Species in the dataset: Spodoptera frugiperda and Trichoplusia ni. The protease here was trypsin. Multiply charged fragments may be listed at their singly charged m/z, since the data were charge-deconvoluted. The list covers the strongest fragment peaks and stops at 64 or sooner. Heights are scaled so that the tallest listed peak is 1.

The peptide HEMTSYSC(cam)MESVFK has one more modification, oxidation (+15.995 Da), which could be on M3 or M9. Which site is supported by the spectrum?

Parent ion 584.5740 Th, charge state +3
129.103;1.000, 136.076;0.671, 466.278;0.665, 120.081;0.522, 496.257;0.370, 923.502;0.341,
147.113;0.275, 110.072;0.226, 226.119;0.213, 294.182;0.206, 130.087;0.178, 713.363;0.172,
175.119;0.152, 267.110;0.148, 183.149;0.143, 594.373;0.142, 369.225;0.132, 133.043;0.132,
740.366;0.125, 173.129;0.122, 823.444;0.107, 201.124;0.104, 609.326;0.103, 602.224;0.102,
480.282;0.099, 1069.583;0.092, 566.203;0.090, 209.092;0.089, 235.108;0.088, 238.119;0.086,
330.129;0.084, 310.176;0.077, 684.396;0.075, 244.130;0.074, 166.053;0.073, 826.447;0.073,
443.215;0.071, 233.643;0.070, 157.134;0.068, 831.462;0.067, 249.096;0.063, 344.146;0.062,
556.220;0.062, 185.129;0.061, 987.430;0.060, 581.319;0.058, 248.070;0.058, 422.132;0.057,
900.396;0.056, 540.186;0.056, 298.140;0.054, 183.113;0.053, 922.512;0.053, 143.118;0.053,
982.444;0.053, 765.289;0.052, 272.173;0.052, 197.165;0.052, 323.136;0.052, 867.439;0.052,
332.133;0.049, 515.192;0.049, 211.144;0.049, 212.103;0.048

The residue carrying it is M3: HEM(ox)TSYSC(cam)MESVFK. The ions b(5) at 602.224, y(6) at 740.366 and y(8) at 987.430 fit M3 and not M9.

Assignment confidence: 0.99
Peak identities: 110.07: H immonium, 120.08: F immonium, 129.10: y(1)-H2O, 130.09: y(1)-NH3, 133.04: C(cam) immonium, 136.08: Y immonium, 147.11: y(1), 249.10: b(2)-H2O, 267.11: b(2), 294.18: y(2), 480.28: y(4), 515.19: b(4), 602.22: b(5), 609.33: y(5), 740.37: y(6), 765.29: b(6), 900.40: y(7), 987.43: y(8)